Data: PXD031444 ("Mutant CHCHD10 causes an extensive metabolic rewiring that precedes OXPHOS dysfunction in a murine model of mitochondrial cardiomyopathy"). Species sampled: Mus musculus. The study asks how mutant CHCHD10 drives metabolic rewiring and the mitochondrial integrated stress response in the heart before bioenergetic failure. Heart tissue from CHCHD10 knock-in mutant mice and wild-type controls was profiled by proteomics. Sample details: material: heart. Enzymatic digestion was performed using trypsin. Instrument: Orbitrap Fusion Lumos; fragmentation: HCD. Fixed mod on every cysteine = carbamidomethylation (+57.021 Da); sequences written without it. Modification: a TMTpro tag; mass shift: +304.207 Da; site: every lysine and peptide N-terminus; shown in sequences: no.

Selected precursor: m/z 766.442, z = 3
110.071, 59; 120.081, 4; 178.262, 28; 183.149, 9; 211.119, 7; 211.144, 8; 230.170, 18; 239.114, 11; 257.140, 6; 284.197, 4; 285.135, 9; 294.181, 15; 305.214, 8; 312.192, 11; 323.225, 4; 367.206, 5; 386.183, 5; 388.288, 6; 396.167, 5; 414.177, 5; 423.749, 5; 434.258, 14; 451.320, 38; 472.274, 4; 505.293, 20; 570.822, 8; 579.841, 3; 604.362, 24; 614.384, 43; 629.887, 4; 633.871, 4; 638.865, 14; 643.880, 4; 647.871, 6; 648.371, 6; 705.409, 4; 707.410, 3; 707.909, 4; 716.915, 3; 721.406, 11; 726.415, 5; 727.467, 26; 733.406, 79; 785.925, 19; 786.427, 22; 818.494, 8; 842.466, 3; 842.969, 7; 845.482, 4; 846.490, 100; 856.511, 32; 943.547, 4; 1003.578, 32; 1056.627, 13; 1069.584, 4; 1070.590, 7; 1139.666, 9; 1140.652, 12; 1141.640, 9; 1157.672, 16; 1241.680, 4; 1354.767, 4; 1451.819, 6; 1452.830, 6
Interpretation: EAVELPLTHFELYK - confident, 99%
Calculated mass: 2296.2964 Da
Bonds covered: 13 of 13
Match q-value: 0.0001
Matched peaks:
451.320	y1
614.384	y2
727.467	y3
856.511	y4
1003.578	y5
570.822	y6++
1241.680	y7
1354.767	y8
1451.819	y9
726.415	y9++
434.258	b1
505.293	b2
604.362	b3
733.406	b4
846.490	b5
943.547	b6
1056.627	b7
1157.672	b8
647.871	b9++
721.406	b10++
785.925	b11++
842.466	b12++
1139.666	b8-H2O
638.865	b9-H2O++
705.409	a4
818.494	a5
183.149	internal LP-CO
211.119	internal TH-CO
211.144	internal LP
239.114	internal TH
257.140	internal HF-CO
285.135	internal HF
294.181	internal PLT-H2O
312.192	internal PLT
386.183	internal THF
396.167	internal HFE-H2O
414.177	internal HFE
110.071	imm. H
120.081	imm. F
305.214	intact tag
648.371	b9++ isotope
786.427	b11++ isotope
1452.830	y9 isotope